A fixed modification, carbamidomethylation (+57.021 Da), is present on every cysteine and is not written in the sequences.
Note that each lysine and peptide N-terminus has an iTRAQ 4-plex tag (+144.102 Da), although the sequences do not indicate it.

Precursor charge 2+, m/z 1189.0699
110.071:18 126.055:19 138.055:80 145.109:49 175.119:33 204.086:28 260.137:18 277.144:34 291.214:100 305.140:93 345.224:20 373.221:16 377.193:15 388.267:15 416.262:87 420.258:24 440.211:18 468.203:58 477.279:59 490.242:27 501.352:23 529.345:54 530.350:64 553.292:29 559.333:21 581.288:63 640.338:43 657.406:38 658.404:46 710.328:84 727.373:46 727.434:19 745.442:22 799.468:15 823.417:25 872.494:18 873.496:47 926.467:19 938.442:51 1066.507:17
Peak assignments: [(291.214, "y1"), (420.258, "y2"), (477.279, "y3"), (640.338, "y4"), (727.373, "y5"), (926.467, "y7"), (305.140, "b1"), (468.203, "b2"), (581.288, "b3"), (710.328, "b4"), (823.417, "b5"), (938.442, "b6"), (1066.507, "b7"), (277.144, "a1"), (440.211, "a2"), (553.292, "a3"), (145.109, "whole tag")]
Candidates, best first:
- CYLELDQAWQAQSYGEK (near certain)
Formula: C100[13C]6H157N25[15N]2O33S; Monoisotopic mass: 2376.1300 Da; Share of listed intensity explained: 52%; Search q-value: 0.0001; Precursor neutral mass: 2376.125 Da

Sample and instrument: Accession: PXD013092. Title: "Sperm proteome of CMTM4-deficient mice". Organism: Mus musculus. Conditions of this sample: material: sperm; itraq mix: Cmtm4 knockout and wild type. Protein digestion was performed with trypsin. What were the spectra measured on? Q Exactive.